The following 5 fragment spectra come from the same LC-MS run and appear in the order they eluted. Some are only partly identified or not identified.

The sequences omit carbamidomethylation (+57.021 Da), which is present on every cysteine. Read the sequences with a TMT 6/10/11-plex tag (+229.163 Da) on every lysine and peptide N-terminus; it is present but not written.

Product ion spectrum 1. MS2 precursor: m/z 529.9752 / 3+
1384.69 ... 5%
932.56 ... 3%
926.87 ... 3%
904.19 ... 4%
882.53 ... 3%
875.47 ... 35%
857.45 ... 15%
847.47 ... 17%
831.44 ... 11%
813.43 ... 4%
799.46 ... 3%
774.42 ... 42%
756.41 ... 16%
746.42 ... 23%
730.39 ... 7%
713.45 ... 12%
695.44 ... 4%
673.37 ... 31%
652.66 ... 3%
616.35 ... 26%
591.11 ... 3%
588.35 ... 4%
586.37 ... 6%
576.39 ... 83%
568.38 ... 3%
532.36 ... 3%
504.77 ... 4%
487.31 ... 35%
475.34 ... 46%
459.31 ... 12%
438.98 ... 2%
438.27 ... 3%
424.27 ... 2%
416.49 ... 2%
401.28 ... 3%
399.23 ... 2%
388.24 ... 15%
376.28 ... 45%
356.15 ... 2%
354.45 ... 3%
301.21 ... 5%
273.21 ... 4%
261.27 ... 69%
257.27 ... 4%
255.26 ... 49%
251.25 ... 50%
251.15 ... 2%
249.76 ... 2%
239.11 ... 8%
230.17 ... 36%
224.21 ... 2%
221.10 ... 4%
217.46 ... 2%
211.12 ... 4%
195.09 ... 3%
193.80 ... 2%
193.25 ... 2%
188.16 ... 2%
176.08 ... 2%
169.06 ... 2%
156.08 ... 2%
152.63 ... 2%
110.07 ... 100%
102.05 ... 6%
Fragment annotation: 102.05 imm. E | 110.07 imm. H | 211.12 int. TH-CO | 221.10 int. TH-H2O | 230.17 tag ion | 239.11 int. TH | 273.21 a1 | 301.21 b1 | 376.28 y1 | 388.24 b2 | 459.31 a3 | 475.34 y2 | 487.31 b3 | 576.39 y3 | 588.35 a4 | 616.35 b4 | 673.37 b5 | 695.44 y4-H2O | 713.45 y4 | 746.42 a6 | 756.41 b6-H2O | 774.42 b6 | 847.47 a7 | 857.45 b7-H2O | 875.47 b7
Sequences that fit:
* ASVEGTTHTVK [99%]
Calculated mass: 1586.9034 Da; Species: Mytilus galloprovincialis; Order taken from the database: none

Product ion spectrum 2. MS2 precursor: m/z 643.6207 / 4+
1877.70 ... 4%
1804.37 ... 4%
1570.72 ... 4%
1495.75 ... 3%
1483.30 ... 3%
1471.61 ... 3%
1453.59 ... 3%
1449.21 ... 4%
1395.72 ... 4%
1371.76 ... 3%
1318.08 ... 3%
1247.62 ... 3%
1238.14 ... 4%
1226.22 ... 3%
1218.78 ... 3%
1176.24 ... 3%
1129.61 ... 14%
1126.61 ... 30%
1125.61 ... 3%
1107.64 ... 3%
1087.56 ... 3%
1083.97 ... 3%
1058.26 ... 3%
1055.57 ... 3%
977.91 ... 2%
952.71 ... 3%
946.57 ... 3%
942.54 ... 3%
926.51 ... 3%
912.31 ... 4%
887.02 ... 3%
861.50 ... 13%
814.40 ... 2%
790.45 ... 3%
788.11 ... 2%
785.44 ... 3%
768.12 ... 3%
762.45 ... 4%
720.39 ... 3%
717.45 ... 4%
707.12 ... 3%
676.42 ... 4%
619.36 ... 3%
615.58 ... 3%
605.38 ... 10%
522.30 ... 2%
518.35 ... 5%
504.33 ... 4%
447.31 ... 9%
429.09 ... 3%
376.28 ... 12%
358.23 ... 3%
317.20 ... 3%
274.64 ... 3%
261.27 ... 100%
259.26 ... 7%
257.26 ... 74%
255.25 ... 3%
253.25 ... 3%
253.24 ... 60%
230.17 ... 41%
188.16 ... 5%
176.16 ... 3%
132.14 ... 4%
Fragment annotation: 230.17 tag ion | 376.28 y1 | 447.31 y2 | 518.35 y3 | 605.38 y4 | 676.42 y5 | 861.50 y8 | 946.57 b4 | 1087.56 y10-H2O
Sequences that fit:
* LMKDYKEN[+0.9840]GGAASAAK [90%]
Calculated mass: 2570.4549 Da; Species: Mytilus galloprovincialis; Order taken from the database: L1-D4, Y5-N8, G9-A11

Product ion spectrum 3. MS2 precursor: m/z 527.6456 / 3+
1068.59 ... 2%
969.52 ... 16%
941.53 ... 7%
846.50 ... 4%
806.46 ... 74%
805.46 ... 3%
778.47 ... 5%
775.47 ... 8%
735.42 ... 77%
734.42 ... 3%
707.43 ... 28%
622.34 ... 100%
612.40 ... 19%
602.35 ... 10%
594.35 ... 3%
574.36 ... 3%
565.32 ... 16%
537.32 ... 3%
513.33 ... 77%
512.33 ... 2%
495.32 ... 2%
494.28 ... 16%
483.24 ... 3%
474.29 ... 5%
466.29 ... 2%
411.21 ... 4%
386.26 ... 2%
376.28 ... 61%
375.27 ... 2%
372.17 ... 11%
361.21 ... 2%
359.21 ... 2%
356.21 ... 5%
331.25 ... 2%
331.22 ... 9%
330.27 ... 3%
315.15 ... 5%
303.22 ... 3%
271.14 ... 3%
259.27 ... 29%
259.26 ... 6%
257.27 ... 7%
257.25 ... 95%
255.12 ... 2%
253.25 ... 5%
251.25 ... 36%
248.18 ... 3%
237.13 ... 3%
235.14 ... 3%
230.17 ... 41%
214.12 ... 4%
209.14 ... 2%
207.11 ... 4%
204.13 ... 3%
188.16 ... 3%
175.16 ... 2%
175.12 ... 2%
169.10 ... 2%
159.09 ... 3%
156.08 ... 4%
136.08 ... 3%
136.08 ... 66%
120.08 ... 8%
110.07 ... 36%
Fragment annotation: 110.07 imm. H | 136.08 imm. Y | 209.14 int. VH-CO | 230.17 tag ion | 237.13 int. VH | 303.22 a1 | 331.22 b1 | 376.28 y1 | 466.29 a2 | 494.28 b2 | 495.32 y2-H2O | 513.33 y2 | 537.32 a3 | 565.32 b3 | 594.35 a4 | 612.40 y3 | 622.34 b4 | 707.43 a5 | 735.42 b5 | 775.47 y4 | 778.47 a6 | 806.46 b6 | 846.50 y5 | 941.53 a7 | 969.52 b7 | 1068.59 b8
Sequences that fit:
* TYAGLAYVHK [75%]

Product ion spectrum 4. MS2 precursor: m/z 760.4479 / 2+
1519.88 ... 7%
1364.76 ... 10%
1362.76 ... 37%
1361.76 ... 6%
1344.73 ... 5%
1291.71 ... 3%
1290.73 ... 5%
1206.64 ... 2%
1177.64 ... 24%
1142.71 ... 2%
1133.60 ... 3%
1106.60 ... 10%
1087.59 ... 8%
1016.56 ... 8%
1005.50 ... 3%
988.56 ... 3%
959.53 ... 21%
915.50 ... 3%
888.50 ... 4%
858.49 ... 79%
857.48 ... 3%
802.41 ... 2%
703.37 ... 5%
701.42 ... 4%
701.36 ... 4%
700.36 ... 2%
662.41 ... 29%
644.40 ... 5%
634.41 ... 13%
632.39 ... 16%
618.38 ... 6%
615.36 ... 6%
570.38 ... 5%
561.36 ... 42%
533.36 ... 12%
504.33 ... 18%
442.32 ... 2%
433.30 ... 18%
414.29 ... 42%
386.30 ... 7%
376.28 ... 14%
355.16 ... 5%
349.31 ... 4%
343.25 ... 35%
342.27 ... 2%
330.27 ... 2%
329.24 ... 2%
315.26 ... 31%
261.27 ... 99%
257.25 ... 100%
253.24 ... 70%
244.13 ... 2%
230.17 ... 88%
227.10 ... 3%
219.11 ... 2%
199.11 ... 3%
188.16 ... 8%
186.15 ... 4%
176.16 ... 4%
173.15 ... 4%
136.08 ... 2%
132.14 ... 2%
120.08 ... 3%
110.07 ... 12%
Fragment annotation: 120.08 imm. F | 199.11 int. TP | 219.11 int. AF | 227.10 int. PE | 230.17 tag ion | 315.26 a1 | 343.25 b1 | 355.16 int. PEQ | 376.28 y1 | 386.30 a2 | 414.29 b2 | 433.30 y2 | 504.33 y3 | 533.36 a3 | 561.36 b3 | 615.36 y4-NH3 | 632.39 y4 | 634.41 a4 | 644.40 b4-H2O | 662.41 b4 | 858.49 y6 | 888.50 b6 | 959.53 y7 | 988.56 a7 | 1016.56 b7 | 1087.59 b8 | 1106.60 y8 | 1177.64 y9 | 1519.88 precursor
Sequences that fit:
* IAFTPEQAGK [75%]

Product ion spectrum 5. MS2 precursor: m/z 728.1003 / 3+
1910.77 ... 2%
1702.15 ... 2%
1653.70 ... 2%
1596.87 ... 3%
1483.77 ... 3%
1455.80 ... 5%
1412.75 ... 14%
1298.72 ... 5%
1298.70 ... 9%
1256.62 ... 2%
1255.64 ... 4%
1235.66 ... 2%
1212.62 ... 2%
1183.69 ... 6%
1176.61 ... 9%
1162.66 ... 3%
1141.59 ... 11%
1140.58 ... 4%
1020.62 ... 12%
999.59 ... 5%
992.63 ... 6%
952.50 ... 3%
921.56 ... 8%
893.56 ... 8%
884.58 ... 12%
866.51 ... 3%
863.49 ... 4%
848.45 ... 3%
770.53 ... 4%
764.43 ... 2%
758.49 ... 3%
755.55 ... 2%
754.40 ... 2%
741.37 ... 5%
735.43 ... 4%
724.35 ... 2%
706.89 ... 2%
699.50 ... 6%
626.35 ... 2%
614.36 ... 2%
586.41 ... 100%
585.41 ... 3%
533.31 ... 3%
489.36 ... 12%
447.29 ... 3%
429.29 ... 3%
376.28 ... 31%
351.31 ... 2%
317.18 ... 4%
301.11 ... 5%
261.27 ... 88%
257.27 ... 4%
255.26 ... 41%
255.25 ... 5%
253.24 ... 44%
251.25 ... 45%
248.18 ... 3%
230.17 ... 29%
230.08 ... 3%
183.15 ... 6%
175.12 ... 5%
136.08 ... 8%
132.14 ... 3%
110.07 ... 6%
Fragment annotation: 136.08 imm. Y | 230.17 tag ion | 301.11 int. N[+0.9840]NA | 376.28 y1 | 489.36 y2 | 586.41 y3 | 699.50 y4 | 706.89 b8²⁺ | 758.49 b3 | 770.53 y5 | 884.58 y6 | 893.56 a4 | 921.56 b4 | 992.63 a5 | 999.59 y7 | 1020.62 b5 | 1162.66 y8 | 1183.69 b6 | 1298.72 b7 | 1412.75 b8 | 1455.80 a9 | 1483.77 b9 | 1596.87 b10
Sequences that fit:
* GKNYVYN[+0.9840]NAIPIK [99%]
Calculated mass: 2181.2766 Da; Species: Mytilus galloprovincialis; Order taken from the database: G1-N3

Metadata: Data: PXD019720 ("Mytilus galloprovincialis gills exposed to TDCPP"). The sample was prepared from Mytilus galloprovincialis. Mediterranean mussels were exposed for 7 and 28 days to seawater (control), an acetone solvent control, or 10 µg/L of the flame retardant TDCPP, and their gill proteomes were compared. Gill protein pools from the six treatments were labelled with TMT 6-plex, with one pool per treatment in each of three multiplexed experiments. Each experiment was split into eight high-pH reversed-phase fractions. enzyme=trypsin. Analysis was carried out on LTQ Orbitrap Elite.